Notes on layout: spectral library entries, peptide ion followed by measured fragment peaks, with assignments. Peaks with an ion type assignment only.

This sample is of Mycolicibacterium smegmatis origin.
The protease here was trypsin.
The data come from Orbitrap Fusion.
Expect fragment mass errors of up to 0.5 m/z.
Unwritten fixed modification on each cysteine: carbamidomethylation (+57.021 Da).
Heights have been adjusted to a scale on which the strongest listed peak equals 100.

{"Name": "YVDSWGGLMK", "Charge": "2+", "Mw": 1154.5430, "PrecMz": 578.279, "Mz": [129.1,147.1,159.0,235.2,263.1,278.2,378.2,391.2,448.3,505.3,691.4,692.3,778.5,779.5,875.5,878.4,893.4,894.4,992.5], "intensity": [8,11,15,100,8,13,4,7,8,19,15,4,17,3,6,5,56,16,8], "ann": ["y1-H2O","y1","immonium W","a2","b2","y2","b3","y3","y4","y5","y6","y6+i","y7","y7+i","y8-H2O","b8","y8","y8+i","y9"]}
How sure: very strong

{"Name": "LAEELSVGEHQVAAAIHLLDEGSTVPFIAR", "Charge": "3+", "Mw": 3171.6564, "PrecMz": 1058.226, "Mz": [157.1,175.2,185.2,314.2,359.2,443.3,444.3,603.4,604.3,702.5,753.6,803.5,873.2,878.6,947.6,948.6,991.6,1049.4,1052.3,1076.6,1077.6,1113.8,1191.7,1192.6,1266.0,1285.8,1292.7,1304.7,1305.7,1366.0,1417.8,1418.8], "intensity": [37,42,68,35,24,62,20,97,30,25,20,30,20,100,72,41,21,29,27,70,36,20,83,69,21,27,32,71,70,20,35,25], "ann": ["a2 or y1-H2O","y1","b2","b3","y3","b4","b4+i","y5","y5+i","y6","b15²⁺","y7","y25³⁺","b17²⁺","y9","y9+i","b19²⁺","b20²⁺","precursor-H2O³⁺","y10","y10+i","b21²⁺","y11","y11+i","y24²⁺","b25²⁺","b12","y12","y12+i","y26²⁺","y13","y13+i"]}
How sure: very strong

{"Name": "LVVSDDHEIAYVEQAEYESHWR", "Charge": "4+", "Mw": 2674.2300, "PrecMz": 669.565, "Mz": [136.1,157.1,159.1,175.1,185.2,213.2,361.2,439.3,498.3,539.4,585.4,683.3,714.4,715.4,717.4,826.6,867.5,877.4,878.4,895.5,1006.5,1007.5,1077.5,1078.5,1205.6,1334.6], "intensity": [45,15,18,25,100,43,18,11,9,10,26,17,21,10,10,12,28,29,14,12,25,14,28,15,11,9], "ann": ["immonium Y","y1-H2O","immonium W","y1","a2","b2","y2","y6²⁺ or b8-H2O²⁺","y3","y8²⁺","y4","y16³⁺","y5","y5+i","y11²⁺","b15-H2O²⁺","a8","y6","y6+i","b8","y7","y7+i","y8","y8+i","y9","y10"]}
How sure: very strong